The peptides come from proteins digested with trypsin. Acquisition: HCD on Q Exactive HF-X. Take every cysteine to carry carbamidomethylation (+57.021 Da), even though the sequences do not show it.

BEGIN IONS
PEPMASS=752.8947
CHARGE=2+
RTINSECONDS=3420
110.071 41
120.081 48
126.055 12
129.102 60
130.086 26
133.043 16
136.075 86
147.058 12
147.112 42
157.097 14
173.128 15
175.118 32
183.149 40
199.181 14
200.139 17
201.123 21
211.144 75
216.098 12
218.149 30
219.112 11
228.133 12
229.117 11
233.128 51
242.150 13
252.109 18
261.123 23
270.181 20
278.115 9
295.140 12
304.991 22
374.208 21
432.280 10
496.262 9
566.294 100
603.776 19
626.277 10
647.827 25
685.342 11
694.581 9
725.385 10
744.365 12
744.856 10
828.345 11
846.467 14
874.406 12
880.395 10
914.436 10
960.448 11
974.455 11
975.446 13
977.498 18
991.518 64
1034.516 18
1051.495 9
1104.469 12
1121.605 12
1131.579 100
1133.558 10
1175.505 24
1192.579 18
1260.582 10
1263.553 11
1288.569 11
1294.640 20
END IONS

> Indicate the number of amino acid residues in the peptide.
It contains 14 residues.

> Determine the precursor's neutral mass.
The m/z less the proton mass (1.00728), all multiplied by 2, is 1503.775 Da.

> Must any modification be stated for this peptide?
No, none to report.

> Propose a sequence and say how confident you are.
{"IPYPGMTNAQTLAK": "confident, 99%"}

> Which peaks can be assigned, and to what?
y1 +K at 147.112, y2 +A at 218.149, y4 +TL at 432.280, y8 at 846.467, y9 +M at 977.498, y10 +G at 1034.516, y11 +P at 1131.579, y11++ at 566.294, y12 +Y at 1294.640, y12++ at 647.827, b2 +IP at 211.144, b3 +Y at 374.208, b8 at 874.406, y1-H2O at 129.102, y1-NH3 at 130.086, y2-H2O at 200.139, y2-NH3 at 201.123, a2 at 183.149, int(TN) at 216.098, int(PY-CO) at 233.128, int(PY) at 261.123, imm(Y) at 136.075

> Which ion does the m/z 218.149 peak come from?
The signal at m/z 218.149 is annotated y2: the last 2 residues (AK), charge 1+.

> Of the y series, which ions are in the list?
y1, y2, y4, y8, y9, y10, y11 and y12.